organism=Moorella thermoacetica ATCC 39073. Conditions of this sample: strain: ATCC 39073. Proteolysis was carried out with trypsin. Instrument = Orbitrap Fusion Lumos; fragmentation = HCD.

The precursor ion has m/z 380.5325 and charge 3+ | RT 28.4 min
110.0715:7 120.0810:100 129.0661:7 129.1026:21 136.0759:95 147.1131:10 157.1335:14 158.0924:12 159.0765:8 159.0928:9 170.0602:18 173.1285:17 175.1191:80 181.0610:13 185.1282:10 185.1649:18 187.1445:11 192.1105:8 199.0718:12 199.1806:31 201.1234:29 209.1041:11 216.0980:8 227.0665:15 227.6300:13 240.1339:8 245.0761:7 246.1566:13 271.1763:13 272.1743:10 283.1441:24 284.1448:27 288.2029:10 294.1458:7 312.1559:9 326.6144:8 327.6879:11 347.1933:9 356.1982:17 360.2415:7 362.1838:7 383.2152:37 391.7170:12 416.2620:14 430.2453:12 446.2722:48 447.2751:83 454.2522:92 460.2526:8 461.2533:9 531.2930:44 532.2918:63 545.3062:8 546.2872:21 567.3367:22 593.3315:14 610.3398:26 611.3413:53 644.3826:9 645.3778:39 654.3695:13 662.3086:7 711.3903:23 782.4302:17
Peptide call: EDIAGSIAHAR, high
Mods: none | Matched intensity: 29% | Bonds covered: 9 of 10 | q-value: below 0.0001 | Residues whose order the peaks leave open: E1-D2
Ion assignments:
110.0715 7 immonium H
120.0810 100 ?
129.0661 7 ?
129.1026 21 ?
136.0759 95 ?
147.1131 10 ?
157.1335 14 ?
158.0924 12 y1-NH3
159.0765 8 ?
159.0928 9 ?
170.0602 18 ?
173.1285 17 ?
175.1191 80 y1
181.0610 13 ?
185.1282 10 ?
185.1649 18 ?
187.1445 11 ?
192.1105 8 y3 2+
199.0718 12 ?
199.1806 31 ?
201.1234 29 ?
209.1041 11 ?
216.0980 8 int. AGS
227.0665 15 b2-H2O
227.6300 13 y4 2+
240.1339 8 ?
245.0761 7 b2
246.1566 13 y2
271.1763 13 ?
272.1743 10 ?
283.1441 24 ?
284.1448 27 ?
288.2029 10 ?
294.1458 7 ?
312.1559 9 ?
326.6144 8 ?
327.6879 11 y6 2+
347.1933 9 y7-H2O 2+
356.1982 17 y7 2+
360.2415 7 ?
362.1838 7 ?
383.2152 37 y3
391.7170 12 y8 2+
416.2620 14 ?
430.2453 12 ?
446.2722 48 ?
447.2751 83 ?
454.2522 92 y4
460.2526 8 ?
461.2533 9 ?
531.2930 44 ?
532.2918 63 ?
545.3062 8 ?
546.2872 21 ?
567.3367 22 y5
593.3315 14 ?
610.3398 26 ?
611.3413 53 ?
644.3826 9 ?
645.3778 39 ?
654.3695 13 y6
662.3086 7 ?
711.3903 23 y7
782.4302 17 y8